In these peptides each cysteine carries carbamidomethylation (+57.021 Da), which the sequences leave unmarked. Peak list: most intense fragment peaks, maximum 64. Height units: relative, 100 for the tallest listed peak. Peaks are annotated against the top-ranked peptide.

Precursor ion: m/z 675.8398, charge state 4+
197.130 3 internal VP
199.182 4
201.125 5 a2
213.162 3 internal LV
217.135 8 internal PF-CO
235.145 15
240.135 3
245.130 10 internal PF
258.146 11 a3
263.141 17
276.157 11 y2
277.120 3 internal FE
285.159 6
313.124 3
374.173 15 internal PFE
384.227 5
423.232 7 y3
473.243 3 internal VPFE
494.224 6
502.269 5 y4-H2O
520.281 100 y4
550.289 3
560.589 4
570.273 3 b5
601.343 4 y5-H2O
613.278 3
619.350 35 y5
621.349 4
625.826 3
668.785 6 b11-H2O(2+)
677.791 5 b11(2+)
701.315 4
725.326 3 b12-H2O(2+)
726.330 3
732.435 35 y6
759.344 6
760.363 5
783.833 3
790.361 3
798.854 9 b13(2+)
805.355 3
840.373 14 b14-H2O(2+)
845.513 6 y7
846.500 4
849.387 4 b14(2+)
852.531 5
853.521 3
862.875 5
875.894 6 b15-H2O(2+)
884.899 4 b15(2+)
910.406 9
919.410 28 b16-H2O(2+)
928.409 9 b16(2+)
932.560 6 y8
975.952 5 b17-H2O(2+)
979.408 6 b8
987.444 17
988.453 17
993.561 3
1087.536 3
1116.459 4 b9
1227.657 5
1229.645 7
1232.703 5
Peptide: IN(+0.98)GHFM(+15.99)FDHHTIETASILVPFEK (prob. 75%); else IN(+0.98)GHFMFDH(+15.99)HTIETASILVPFEK (prob. 10%)
Localization is not certain.

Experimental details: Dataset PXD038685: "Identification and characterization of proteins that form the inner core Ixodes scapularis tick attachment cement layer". The study covers Ixodes scapularis and Oryctolagus cuniculus. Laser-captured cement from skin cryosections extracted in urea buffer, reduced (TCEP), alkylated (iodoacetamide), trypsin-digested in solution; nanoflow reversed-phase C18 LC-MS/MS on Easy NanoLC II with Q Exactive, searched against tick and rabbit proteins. Sample conditions: extract: urea protein extract, trypsin digest. Proteins were subjected to digestion with trypsin. Instrument | Q Exactive HF.